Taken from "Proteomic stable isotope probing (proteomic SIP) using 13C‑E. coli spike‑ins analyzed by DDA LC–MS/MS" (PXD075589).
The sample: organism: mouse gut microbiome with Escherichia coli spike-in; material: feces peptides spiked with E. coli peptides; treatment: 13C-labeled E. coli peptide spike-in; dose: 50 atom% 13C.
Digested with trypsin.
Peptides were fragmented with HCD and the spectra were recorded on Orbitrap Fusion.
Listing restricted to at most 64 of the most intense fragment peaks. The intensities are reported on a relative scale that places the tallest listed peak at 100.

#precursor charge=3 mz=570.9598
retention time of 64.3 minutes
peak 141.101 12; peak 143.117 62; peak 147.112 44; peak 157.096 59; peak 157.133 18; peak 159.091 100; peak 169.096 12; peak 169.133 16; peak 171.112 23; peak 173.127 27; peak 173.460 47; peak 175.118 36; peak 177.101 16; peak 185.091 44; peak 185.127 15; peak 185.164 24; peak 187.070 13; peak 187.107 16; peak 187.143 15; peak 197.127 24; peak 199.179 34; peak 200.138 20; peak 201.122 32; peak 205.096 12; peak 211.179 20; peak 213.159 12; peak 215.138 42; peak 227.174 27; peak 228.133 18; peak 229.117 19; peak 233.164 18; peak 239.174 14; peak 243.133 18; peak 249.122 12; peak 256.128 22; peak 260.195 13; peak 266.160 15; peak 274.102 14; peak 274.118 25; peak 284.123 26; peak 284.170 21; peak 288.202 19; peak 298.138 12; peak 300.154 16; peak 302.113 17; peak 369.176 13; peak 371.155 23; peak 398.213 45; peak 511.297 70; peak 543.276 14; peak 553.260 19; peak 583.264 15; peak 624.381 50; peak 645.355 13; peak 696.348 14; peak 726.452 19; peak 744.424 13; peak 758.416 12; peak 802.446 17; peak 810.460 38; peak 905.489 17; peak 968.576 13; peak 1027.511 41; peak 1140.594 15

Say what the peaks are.
y1 +K 147.112 | y2 +H 284.170 | y3 +N 398.213 | y4 +I 511.297 | y5 +I 624.381 | y6 +W 810.460 | y8 +GC(cam) 1027.511 | y9 +L 1140.594 | b2 +SP 185.091 | b3 +A 256.128 | b4 +D 371.155 | y2-H2O 266.160 | b6-H2O 553.260 | a2 157.096 | a3 228.133 | int ADS 274.102 | int PAD 284.123 | W immonium 159.091

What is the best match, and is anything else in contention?
SPADSILGC(cam)WIINHK, very high, 99%

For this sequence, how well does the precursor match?
Referenced to the computed m/z of 570.9593, the error is +1.0 ppm.